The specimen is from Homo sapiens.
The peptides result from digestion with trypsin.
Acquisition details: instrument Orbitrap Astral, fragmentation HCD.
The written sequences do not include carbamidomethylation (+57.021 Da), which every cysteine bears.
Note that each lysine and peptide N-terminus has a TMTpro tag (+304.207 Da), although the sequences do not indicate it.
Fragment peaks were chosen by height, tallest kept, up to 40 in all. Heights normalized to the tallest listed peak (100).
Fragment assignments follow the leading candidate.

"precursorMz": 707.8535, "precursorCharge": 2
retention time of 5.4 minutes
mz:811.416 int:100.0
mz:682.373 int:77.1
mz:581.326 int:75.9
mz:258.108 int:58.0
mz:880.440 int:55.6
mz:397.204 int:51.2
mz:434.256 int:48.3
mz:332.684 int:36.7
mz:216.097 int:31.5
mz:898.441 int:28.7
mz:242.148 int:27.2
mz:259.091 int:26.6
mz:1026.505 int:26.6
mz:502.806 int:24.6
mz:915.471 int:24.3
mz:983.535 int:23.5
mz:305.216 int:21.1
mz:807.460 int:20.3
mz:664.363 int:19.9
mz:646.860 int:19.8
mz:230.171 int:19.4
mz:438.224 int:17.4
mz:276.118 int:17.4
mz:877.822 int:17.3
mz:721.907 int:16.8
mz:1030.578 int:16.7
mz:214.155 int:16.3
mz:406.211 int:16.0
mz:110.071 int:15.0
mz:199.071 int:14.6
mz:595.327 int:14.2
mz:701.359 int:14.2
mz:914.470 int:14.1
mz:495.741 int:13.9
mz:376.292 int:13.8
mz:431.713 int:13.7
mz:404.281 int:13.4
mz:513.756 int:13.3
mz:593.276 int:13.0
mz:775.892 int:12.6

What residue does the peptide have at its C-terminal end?
Residue: glutamate (E).

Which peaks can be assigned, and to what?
{"276.118": "y2 +QE", "434.256": "b1 +E", "581.326": "b2 +F", "682.373": "b3 +T", "811.416": "b4 +E", "898.441": "b5 +S", "1026.505": "b6 +Q", "258.108": "y2-H2O", "259.091": "y2-NH3", "664.363": "b3-H2O", "880.440": "b5-H2O", "214.155": "int. QL-CO", "216.097": "int. SQ", "242.148": "int. QL", "305.216": "cleaved tag"}

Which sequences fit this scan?
EFTESQLQE (confidence 0.99)

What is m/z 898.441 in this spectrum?
Ion b5 is the peak at m/z 898.441: the first 5 residues (EFTES), charge 1+.

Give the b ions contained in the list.
b1, b2, b3, b4, b5 and b6.

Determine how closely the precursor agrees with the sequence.
Since the calculated m/z is 707.8547, the error works out to -1.7 ppm.

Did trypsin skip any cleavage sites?
Count: 0.